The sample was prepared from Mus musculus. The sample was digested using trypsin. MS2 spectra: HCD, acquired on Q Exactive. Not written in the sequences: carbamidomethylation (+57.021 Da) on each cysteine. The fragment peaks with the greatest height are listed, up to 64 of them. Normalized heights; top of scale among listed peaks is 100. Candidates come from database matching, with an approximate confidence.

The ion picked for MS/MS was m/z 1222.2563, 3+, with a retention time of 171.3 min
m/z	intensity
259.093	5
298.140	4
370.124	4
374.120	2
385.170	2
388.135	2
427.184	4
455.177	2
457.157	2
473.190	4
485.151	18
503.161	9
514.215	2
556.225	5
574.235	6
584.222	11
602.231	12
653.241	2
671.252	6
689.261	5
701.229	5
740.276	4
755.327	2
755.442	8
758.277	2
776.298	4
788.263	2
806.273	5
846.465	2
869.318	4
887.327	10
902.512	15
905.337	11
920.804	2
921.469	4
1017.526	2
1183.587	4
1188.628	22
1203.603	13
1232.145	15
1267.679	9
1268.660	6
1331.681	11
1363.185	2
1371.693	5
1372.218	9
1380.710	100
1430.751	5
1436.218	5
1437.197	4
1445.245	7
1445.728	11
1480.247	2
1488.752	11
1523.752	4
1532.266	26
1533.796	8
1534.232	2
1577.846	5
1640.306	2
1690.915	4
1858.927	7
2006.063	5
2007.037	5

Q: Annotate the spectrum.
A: y7 at 755.44, y8 +F at 902.51, y9 +D at 1017.53, y11 +GE at 1203.60, y12 +K at 1331.68, y13 +V at 1430.75, y14 +F at 1577.85, y15 +L at 1690.92, y22++ at 1188.63, y23++ +S at 1232.15, y24++ +A at 1267.68, y26++ +PE at 1380.71, y27++ +E at 1445.25, y28++ +S at 1488.75, y29++ +S at 1532.27, b2 +EE at 259.09, b3 +E at 388.14, b4 +D at 503.16, b5 +V at 602.23, b6 +S at 689.26, b7 +S at 776.30, b8 +E at 905.34, y26-H2O++ at 1371.69, y27-H2O++ at 1436.22, y28-NH3++ at 1480.25, y29-NH3++ at 1523.75, b3-H2O at 370.12, b4-H2O at 485.15, b5-H2O at 584.22, b6-H2O at 671.25, b7-H2O at 758.28, b8-H2O at 887.33, a5 at 574.24, internal PEA at 298.14, internal EED at 374.12, internal PEAS at 385.17, internal EPEA at 427.18, internal EEDV at 473.19

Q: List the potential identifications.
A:
* EEEDVSSEPEASPSADTTILFVKGEDFPANNIVK 99%

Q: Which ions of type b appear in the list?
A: b2, b3, b4, b5, b6, b7 and b8.

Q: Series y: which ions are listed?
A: y7, y8, y9, y11, y12, y13, y14, y15, y22, y23, y24, y26, y27, y28 and y29.

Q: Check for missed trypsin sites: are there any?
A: 1, on the C-terminal side of K23.

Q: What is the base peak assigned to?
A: m/z 1380.710 represents y26++, namely the last 26 residues (PEASPSADTTILFVKGEDFPANNIVK), charge 2+.